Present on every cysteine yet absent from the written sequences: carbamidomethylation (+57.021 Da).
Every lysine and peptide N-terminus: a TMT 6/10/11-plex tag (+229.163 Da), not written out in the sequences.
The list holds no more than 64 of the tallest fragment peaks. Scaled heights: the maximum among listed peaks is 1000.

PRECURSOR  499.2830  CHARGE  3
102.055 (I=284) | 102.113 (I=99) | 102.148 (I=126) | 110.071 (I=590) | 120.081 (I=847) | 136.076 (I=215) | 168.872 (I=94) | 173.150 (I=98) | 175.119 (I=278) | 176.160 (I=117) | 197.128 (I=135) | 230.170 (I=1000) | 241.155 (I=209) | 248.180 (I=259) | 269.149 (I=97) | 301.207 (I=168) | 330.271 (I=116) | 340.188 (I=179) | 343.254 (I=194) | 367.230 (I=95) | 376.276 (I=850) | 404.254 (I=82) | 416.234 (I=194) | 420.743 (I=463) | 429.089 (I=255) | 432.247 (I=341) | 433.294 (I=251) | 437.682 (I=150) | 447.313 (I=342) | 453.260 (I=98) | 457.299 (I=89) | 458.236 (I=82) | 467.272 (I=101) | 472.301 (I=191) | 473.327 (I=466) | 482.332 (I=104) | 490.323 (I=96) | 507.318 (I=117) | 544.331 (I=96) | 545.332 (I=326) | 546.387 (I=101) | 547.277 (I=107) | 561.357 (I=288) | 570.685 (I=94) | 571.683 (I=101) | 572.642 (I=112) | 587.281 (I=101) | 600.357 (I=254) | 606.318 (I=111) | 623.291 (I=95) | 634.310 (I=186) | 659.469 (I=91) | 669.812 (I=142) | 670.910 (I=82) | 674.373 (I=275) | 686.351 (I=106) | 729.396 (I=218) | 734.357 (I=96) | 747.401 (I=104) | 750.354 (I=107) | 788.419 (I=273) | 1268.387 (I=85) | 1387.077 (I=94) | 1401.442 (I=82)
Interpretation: AMIENFNAK - 99%
PTMs: only the fixed ones | Chemical formula: C61[13C]8H112N14[15N]2O18S | Calculated mass: 1494.8270 Da | Precursor error: +0.1 ppm | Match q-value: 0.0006 | Neutral mass: 1494.827 Da | Order taken from the database: none
Marked peaks: 102.055 immonium E, 120.081 immonium F, 230.170 cleaved tag, 301.207 b(1), 376.276 y(1), 404.254 a(2), 432.247 b(2), 447.313 y(2), 544.331 y(3)-17, 545.332 b(3), 561.357 y(3), 674.373 b(4), 788.419 b(5)

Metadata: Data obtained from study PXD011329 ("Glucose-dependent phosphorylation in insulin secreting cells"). The sample originates from Rattus norvegicus. Conditions of this sample: strain: INS-1E; material: cell lysate; medium: Krebs-Ringer bicarbonate HEPES buffer; multiplexed conditions: high glucose 16.7 mM and low glucose 2.5 mM at 5, 30 and 60 min. Peptides were produced with trypsin as the protease. These spectra were measured on LTQ Orbitrap Elite.